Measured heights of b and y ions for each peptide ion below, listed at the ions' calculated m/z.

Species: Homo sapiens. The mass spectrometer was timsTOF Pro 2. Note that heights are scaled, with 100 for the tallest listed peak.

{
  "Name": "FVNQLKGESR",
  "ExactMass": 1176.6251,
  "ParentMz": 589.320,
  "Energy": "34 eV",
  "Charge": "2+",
  "mass_to_charge": [247.1441, 262.1510, 361.1870, 391.1936, 448.2150, 489.2456, 576.3100, 689.3940, 817.4526, 916.4887, 931.4955, 1030.5640],
  "abundance": [9, 28, 10, 9, 88, 14, 100, 56, 37, 7, 25, 10],
  "annotation": ["b(2)", "y(2)", "b(3)", "y(3)", "y(4)", "b(4)", "y(5)", "y(6)", "y(7)", "b(8)", "y(8)", "y(9)"]
}

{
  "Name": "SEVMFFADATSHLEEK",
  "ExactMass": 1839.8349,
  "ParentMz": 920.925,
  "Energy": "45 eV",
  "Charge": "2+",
  "mass_to_charge": [316.1503, 405.1980, 447.1908, 518.2820, 594.2592, 655.3409, 741.3276, 742.3730, 812.3647, 843.4207, 914.4578, 998.4288, 1029.4847, 1100.5219, 1247.5902, 1394.6587, 1525.6991],
  "abundance": [88, 62, 90, 45, 72, 39, 36, 57, 29, 100, 32, 87, 14, 68, 72, 33, 29],
  "annotation": ["b(3)", "y(3)", "b(4)", "y(4)", "b(5)", "y(5)", "b(6)", "y(6)", "b(7)", "y(7)", "y(8)", "b(9)", "y(9)", "y(10)", "y(11)", "y(12)", "y(13)"]
}

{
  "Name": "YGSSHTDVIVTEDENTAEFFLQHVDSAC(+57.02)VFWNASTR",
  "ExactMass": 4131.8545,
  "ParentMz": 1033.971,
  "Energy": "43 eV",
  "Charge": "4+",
  "mass_to_charge": [363.1987, 424.1827, 441.2169, 480.7247, 548.2787, 580.7828, 645.3041, 702.8175, 734.3580, 825.3781, 847.3581, 881.4265, 960.4421, 1059.5105, 1093.0178, 1140.5255, 1157.5391, 1160.5582, 1178.5344, 1193.0576, 1243.5815, 1298.5946, 1300.6030, 1365.1243, 1413.6216, 1422.6377, 1497.1754, 1512.6899],
  "abundance": [80, 96, 69, 35, 68, 60, 87, 80, 13, 39, 13, 19, 15, 67, 36, 29, 61, 100, 27, 97, 27, 27, 33, 93, 83, 19, 69, 15],
  "annotation": ["y(3)", "b(8)^2", "y(7)^2", "b(9)^2", "y(5)", "b(11)^2", "b(12)^2", "b(13)^2", "y(6)", "y(14)^2", "b(8)", "y(7)", "b(9)", "b(10)", "y(18)^2", "y(9)", "y(19)^2", "b(11)", "b(21)^2", "y(20)^2", "y(21)^2", "y(11)", "y(22)^2", "y(23)^2", "y(12)", "y(24)^2", "b(27)^2", "y(13)"]
}

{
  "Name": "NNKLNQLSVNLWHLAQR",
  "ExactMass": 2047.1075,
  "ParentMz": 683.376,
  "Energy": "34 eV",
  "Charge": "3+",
  "mass_to_charge": [303.1775, 312.6824, 357.1881, 374.2146, 413.2325, 456.7485, 462.2641, 470.2722, 487.2987, 519.2856, 563.3042, 568.8198, 624.3576, 789.9286, 810.4370, 837.9573, 846.4706, 912.4897, 923.5210, 967.5396, 1037.5640, 1125.6011, 1136.6323, 1223.6643, 1336.7484],
  "abundance": [9, 36, 8, 9, 8, 100, 8, 20, 20, 26, 77, 18, 76, 68, 40, 36, 25, 22, 29, 53, 20, 10, 21, 32, 39],
  "annotation": ["y(2)", "y(5)^2", "b(3)", "y(3)", "b(7)^2", "b(8)^2", "y(7)^2", "b(4)", "y(4)", "y(8)^2", "b(10)^2", "y(9)^2", "y(5)", "y(13)^2", "y(6)", "b(14)^2", "y(14)^2", "b(8)", "y(7)", "y(16)^2", "y(8)", "b(10)", "y(9)", "y(10)", "y(11)"]
}

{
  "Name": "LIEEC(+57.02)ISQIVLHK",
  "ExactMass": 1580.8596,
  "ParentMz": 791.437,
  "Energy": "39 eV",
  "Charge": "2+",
  "mass_to_charge": [227.1754, 284.1717, 356.2180, 397.2558, 485.2606, 496.3242, 609.4083, 645.2913, 737.4669, 758.3753, 824.4988, 845.4073, 937.5829, 973.4659, 1086.5499, 1097.6135, 1185.6184, 1226.6561, 1298.7024, 1355.6987, 1468.7828],
  "abundance": [31, 84, 47, 96, 58, 84, 34, 62, 19, 34, 100, 16, 9, 28, 50, 24, 16, 34, 29, 72, 20],
  "annotation": ["b(2)", "y(2)", "b(3)", "y(3)", "b(4)", "y(4)", "y(5)", "b(5)", "y(6)", "b(6)", "y(7)", "b(7)", "y(8)", "b(8)", "b(9)", "y(9)", "b(10)", "y(10)", "b(11)", "y(11)", "y(12)"]
}

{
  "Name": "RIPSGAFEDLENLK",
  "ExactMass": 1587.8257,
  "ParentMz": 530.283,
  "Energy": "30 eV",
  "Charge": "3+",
  "mass_to_charge": [374.2398, 454.2773, 503.2824, 511.2987, 582.3358, 616.3665, 729.4042, 731.3934, 860.4360],
  "abundance": [73, 56, 32, 59, 100, 17, 71, 81, 32],
  "annotation": ["y(3)", "b(4)", "y(4)", "b(5)", "b(6)", "y(5)", "b(7)", "y(6)", "y(7)"]
}

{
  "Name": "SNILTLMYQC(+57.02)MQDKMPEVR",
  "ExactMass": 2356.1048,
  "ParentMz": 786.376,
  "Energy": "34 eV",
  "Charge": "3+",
  "mass_to_charge": [315.1663, 316.1653, 428.2504, 437.7262, 500.2827, 529.2980, 631.3232, 711.3203, 858.3723, 914.9143, 965.4381, 1021.9802, 1293.5748],
  "abundance": [72, 36, 28, 88, 47, 29, 100, 31, 38, 56, 36, 58, 18],
  "annotation": ["b(3)", "y(5)^2", "b(4)", "y(7)^2", "y(4)", "b(5)", "y(5)", "y(11)^2", "y(13)^2", "y(14)^2", "y(15)^2", "y(16)^2", "y(10)"]
}

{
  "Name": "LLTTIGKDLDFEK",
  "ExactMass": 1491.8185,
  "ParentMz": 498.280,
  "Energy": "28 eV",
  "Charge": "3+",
  "mass_to_charge": [276.1554, 423.2238, 476.2427, 532.7848, 538.2507, 583.3086, 633.8325, 651.3348, 766.3618, 894.4567, 951.4782, 1064.5623, 1266.6576],
  "abundance": [100, 58, 44, 26, 35, 57, 92, 11, 28, 69, 44, 11, 39],
  "annotation": ["y(2)", "y(3)", "y(8)^2", "y(9)^2", "y(4)", "y(10)^2", "y(11)^2", "y(5)", "y(6)", "y(7)", "y(8)", "y(9)", "y(11)"]
}

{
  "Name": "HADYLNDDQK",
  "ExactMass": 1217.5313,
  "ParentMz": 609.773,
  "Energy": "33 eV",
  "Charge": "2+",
  "mass_to_charge": [209.1033, 487.1936, 505.2253, 600.2776, 619.2682, 714.3206, 732.3522, 829.3475, 895.4156, 944.3745, 1010.4425, 1072.4330, 1081.4796],
  "abundance": [64, 91, 100, 69, 20, 63, 37, 69, 51, 49, 33, 36, 86],
  "annotation": ["b(2)", "b(4)", "y(4)", "b(5)", "y(5)", "b(6)", "y(6)", "b(7)", "y(7)", "b(8)", "y(8)", "b(9)", "y(9)"]
}

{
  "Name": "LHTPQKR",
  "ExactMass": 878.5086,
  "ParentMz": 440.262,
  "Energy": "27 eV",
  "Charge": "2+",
  "mass_to_charge": [251.1503, 352.1979, 431.2725, 528.3253, 577.3093, 629.3729, 705.4042, 766.4318],
  "abundance": [79, 27, 100, 80, 69, 77, 35, 42],
  "annotation": ["b(2)", "b(3)", "y(3)", "y(4)", "b(5)", "y(5)", "b(6)", "y(6)"]
}